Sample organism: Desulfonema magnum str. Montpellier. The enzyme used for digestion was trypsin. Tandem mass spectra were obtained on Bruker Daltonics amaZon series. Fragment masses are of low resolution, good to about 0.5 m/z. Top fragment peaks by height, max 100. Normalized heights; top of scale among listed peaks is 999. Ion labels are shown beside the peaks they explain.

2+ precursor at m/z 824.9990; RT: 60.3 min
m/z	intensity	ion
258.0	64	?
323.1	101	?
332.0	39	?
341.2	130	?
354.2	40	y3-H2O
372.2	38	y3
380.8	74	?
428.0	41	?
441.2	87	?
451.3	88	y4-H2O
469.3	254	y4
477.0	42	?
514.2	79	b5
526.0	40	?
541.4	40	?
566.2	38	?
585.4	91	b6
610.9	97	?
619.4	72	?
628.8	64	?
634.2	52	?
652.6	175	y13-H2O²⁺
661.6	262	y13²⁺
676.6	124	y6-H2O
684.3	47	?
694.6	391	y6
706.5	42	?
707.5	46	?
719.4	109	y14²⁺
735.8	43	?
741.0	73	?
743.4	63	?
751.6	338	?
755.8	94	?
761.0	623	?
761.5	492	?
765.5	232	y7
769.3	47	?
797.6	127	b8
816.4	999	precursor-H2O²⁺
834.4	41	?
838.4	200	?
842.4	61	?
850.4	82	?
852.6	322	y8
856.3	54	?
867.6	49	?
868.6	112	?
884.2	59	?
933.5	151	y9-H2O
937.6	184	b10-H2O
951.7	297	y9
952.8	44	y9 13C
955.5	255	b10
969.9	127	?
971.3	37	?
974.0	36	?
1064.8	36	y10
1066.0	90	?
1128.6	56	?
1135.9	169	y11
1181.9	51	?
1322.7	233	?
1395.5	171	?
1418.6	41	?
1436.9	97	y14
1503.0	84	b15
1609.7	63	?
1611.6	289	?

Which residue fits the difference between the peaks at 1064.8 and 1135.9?
The gap comes to 71.1. The residue that fits is alanine (A), residue mass 71.0.

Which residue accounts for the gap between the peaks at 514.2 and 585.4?
The step is 71.2; alanine (A) has residue mass 71.0 and matches it.

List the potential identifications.
VLDGEAIVSAPKPPKK
Estimated confidence: near certain, 99%

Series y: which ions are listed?
y3, y4, y6, y7, y8, y9, y10, y11, y13 and y14.

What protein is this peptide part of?
Dehydratase domain-containing protein, MaoC-like (dnm_047770, A0A975BNJ6), residues 128 to 143.